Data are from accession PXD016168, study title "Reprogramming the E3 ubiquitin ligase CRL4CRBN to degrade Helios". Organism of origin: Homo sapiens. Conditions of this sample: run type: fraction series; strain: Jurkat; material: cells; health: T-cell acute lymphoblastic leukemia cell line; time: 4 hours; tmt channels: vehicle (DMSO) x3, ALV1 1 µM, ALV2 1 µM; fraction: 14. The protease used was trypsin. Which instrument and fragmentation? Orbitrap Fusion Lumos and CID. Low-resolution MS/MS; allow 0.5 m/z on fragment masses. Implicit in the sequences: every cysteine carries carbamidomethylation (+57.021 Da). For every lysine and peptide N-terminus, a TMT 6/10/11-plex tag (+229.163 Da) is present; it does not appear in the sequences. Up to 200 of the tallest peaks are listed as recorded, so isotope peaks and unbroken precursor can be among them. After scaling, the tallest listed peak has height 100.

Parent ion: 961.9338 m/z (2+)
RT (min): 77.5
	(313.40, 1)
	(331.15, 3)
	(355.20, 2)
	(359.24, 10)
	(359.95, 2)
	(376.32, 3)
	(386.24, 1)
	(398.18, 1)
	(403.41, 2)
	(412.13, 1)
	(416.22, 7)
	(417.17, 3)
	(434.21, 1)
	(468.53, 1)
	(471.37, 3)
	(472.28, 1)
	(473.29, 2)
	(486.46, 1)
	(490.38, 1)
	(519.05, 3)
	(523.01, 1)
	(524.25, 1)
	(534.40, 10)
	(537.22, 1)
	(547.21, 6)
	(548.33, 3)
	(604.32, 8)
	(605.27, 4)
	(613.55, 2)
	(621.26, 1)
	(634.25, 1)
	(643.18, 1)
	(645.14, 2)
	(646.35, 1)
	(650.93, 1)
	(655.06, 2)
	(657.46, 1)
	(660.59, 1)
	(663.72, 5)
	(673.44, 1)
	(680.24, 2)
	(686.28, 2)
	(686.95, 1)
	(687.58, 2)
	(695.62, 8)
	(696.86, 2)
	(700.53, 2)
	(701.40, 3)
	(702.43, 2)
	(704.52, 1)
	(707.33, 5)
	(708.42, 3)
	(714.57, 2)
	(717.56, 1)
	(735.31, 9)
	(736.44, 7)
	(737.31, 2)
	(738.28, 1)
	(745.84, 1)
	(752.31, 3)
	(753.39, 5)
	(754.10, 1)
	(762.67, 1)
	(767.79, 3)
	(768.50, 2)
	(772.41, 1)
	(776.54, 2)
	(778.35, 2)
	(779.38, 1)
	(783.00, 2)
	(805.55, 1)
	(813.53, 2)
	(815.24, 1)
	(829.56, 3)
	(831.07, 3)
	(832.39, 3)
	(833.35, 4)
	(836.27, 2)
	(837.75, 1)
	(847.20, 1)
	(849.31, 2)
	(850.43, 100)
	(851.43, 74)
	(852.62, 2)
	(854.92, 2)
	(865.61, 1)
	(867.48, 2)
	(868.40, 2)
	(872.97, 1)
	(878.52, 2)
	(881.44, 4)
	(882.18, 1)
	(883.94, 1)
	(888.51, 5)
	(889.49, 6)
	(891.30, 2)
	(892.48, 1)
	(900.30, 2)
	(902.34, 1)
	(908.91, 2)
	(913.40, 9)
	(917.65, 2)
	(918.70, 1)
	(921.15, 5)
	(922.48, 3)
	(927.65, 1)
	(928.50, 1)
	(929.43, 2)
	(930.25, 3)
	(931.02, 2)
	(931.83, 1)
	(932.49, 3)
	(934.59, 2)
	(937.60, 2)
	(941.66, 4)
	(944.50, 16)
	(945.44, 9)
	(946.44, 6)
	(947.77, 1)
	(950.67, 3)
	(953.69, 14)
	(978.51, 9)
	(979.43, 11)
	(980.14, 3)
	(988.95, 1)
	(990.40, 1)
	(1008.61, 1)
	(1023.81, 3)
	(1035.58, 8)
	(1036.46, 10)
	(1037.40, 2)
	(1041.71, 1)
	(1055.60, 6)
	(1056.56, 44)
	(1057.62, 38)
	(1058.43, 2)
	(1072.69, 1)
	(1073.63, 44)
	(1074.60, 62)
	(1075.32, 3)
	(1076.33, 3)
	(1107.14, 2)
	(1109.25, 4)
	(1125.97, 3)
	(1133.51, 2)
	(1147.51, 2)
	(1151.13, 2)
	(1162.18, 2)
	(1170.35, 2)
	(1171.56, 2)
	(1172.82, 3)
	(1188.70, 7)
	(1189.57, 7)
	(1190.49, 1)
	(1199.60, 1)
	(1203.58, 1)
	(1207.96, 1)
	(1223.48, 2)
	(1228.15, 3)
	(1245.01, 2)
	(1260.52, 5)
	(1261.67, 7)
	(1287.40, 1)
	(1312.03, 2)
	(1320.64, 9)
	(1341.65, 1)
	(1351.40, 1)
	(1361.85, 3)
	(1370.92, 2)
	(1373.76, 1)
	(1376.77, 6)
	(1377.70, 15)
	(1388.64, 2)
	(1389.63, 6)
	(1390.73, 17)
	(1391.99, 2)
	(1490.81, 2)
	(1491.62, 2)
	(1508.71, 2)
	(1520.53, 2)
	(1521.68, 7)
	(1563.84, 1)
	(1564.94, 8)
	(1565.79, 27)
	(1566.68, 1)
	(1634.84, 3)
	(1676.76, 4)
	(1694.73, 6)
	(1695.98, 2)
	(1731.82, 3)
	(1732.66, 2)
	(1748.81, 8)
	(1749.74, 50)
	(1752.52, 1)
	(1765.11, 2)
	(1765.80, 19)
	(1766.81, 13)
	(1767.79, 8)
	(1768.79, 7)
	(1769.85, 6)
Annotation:
ion	m/z
y4	534.40
y7	888.51
y9	1073.63
y10	1188.70
y12	1376.77
b1	359.24
b2	416.22
b3	547.21
b4	604.32
b5	735.31
b6	850.43
b7	978.51
b8	1035.58
b10	1260.52
b11	1389.63
b14	1748.81
y9-H2O	1055.60
y9-NH3	1056.56
b6-H2O	832.39
b14-NH3	1731.82
a1	331.15
a5	707.33
b2 M+1	417.17
b14-NH3 M+1	1732.66
Shortlist:
#1 EGMGMDQGPQEMIDR: 0.99
Mods: only the fixed ones
Molecular formula: C74[13C]4H128N21[15N]O28S3
Theoretical neutral mass: 1921.8535 Da
Error: -0.2 ppm
Cleavages seen: 11 of 14
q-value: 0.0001
Protein match: MAP kinase-activating death domain protein (MADD, Q8WXG6)
Protein positions: 1337-1351
Taxon: Homo sapiens
Measured neutral mass: 1921.853 Da